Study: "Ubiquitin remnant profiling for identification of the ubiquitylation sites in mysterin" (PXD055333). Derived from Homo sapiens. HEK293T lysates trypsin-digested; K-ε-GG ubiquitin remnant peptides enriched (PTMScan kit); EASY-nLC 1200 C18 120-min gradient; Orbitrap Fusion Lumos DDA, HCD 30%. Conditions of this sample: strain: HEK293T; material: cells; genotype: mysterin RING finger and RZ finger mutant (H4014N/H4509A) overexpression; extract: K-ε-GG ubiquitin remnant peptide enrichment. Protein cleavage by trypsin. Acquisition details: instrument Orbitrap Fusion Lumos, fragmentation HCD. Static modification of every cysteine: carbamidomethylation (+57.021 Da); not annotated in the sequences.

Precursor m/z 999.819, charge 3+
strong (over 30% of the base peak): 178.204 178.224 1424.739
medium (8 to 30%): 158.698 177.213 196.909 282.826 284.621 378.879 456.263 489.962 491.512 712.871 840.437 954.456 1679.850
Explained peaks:
456.263 → y4
1424.739 → y13
712.871 → y13(2+)
1679.850 → y16
840.437 → y16(2+)
Call: NQK(+114.04)EATNTTSEPSAPSQDLLDLSPSPR 60%
Neutral mass: 2996.435 Da